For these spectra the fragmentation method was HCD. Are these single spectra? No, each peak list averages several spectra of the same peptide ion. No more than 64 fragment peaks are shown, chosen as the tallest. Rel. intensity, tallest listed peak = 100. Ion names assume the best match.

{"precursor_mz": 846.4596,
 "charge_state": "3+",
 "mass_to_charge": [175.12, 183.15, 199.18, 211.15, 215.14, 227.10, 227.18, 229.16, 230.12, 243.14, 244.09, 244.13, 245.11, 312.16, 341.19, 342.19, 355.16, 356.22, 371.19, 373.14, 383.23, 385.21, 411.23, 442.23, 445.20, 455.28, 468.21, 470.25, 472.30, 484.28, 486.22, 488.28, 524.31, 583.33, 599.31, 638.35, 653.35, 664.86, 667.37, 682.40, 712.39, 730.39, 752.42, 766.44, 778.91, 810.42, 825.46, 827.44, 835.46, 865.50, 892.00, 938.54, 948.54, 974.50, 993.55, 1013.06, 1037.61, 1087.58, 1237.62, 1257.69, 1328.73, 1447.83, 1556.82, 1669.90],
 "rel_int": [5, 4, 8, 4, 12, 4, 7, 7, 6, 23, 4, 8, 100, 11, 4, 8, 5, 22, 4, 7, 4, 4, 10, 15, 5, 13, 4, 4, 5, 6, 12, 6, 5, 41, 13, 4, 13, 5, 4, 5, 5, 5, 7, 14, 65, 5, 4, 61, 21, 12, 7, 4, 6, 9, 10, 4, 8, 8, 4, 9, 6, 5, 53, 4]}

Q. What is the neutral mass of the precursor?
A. Computed: 2536.357 Da. Method: (m/z − 1.00728) × 3.

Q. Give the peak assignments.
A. [(175.12, "y1"), (488.28, "y4"), (974.50, "y8"), (1087.58, "y9"), (1257.69, "y11"), (1328.73, "y12"), (664.86, "y12++"), (730.39, "y13++"), (1556.82, "y14"), (778.91, "y14++"), (1669.90, "y15"), (835.46, "y15++"), (892.00, "y16++"), (948.54, "y17++"), (1013.06, "y18++"), (385.21, "b3"), (442.23, "b4"), (244.09, "internal-DGA"), (342.19, "internal-IPM"), (356.22, "internal-ELL"), (371.19, "internal-GAEL"), (373.14, "internal-DGAE"), (455.28, "internal-LIPM"), (470.25, "internal-PMAGL"), (583.33, "internal-PMAGLI")]

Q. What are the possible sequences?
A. (+43.01)-IIDGAELLIPMAGLINKEDELAR
Match confidence: almost certain